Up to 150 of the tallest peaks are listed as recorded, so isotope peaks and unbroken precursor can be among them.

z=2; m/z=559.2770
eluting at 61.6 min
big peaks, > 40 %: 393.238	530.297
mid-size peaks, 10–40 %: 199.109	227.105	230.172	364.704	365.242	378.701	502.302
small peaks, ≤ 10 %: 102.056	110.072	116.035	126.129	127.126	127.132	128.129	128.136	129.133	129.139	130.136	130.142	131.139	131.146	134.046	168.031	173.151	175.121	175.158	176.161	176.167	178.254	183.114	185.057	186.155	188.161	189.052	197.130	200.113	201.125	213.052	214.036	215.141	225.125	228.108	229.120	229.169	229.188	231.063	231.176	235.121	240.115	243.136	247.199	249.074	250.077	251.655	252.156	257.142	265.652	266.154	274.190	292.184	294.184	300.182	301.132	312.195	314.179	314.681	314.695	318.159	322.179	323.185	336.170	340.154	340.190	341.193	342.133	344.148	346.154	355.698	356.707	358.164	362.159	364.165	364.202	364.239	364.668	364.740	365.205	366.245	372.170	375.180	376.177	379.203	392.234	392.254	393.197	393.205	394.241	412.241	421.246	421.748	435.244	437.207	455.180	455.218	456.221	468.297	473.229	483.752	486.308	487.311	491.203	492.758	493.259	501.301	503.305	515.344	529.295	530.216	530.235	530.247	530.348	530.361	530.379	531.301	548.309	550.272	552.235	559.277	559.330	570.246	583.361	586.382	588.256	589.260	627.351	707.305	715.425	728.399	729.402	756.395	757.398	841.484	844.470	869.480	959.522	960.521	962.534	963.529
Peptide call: [TMT6plex]-YHPEIDD - 0.99
Theoretical neutral mass: 1116.5290 Da; Cleavages seen: 6 of 6; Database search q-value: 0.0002; Residues the ladder does not order: none
Fragment annotation:
102.056,immonium E
110.072,immonium H
116.035,y_1-H2O
126.129,reporter ion
127.126,reporter ion
127.132,reporter ion
128.129,reporter ion
128.136,reporter ion
129.133,reporter ion
129.139,reporter ion
130.136,reporter ion
130.142,reporter ion
131.139,reporter ion
131.146,reporter ion
134.046,y_1
199.109,internal PE-CO
200.113,internal PE-CO 13C
201.125,internal ID-CO
215.141,internal EI-CO
225.125,internal EI-H2O
227.105,internal PE
228.108,internal PE 13C
229.120,internal ID
230.172,intact tag
231.063,y_2-H2O
231.176,intact tag 13C
235.121,internal HP
243.136,internal EI
249.074,y_2
250.077,y_2 13C
322.179,internal PEI-H2O
340.154,internal EID-H2O
340.190,internal PEI
341.193,internal PEI 13C
344.148,y_3-H2O
346.154,internal HPE-H2O
358.164,internal EID
362.159,y_3
364.165,internal HPE
365.242,a_1
366.245,a_1 13C
378.701,b_4++
379.203,b_4++ 13C
393.238,b_1
394.241,b_1 13C
435.244,b_5++
455.218,internal PEID
456.221,internal PEID 13C
483.752,b_6-H2O++
491.203,y_4
492.758,b_6++
493.259,b_6++ 13C
502.302,a_2
503.305,a_2 13C
530.297,b_2
550.272,p-H2O++
559.277,p++
570.246,y_5-H2O
588.256,y_5
589.260,y_5 13C
627.351,b_3
707.305,y_6-H2O
728.399,a_4
729.402,a_4 13C
756.395,b_4
757.398,b_4 13C
841.484,a_5
869.480,b_5

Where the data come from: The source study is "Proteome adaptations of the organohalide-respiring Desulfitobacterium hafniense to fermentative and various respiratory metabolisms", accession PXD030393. The sample is from Desulfitobacterium hafniense DCB-2. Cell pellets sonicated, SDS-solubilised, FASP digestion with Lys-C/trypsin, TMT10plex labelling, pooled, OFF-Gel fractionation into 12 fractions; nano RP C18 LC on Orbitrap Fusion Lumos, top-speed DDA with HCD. Sample details: strain: DCB-2; material: cells; extract: OFF-Gel peptide fraction; fraction: 01. Proteolysis: trypsin. Data were collected with HCD fragmentation on Orbitrap Fusion Lumos.